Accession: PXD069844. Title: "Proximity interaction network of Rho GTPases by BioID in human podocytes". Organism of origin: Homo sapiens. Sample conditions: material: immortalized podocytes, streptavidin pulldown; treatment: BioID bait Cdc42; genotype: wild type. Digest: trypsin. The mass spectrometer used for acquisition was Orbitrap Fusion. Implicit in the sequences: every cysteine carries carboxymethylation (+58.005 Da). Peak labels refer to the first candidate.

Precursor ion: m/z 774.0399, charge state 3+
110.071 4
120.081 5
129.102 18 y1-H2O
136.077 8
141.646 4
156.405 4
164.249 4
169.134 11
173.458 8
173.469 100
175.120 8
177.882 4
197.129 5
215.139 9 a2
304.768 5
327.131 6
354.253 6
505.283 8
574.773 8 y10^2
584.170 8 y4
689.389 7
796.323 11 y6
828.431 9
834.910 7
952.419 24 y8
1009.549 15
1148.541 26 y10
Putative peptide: ELKESLQDTQPVGVLVDCCK
Estimated confidence: high
Not ruled out: none
PTMs: only the fixed ones | Precursor error: +0.2 ppm | Observed mass: 2319.098 Da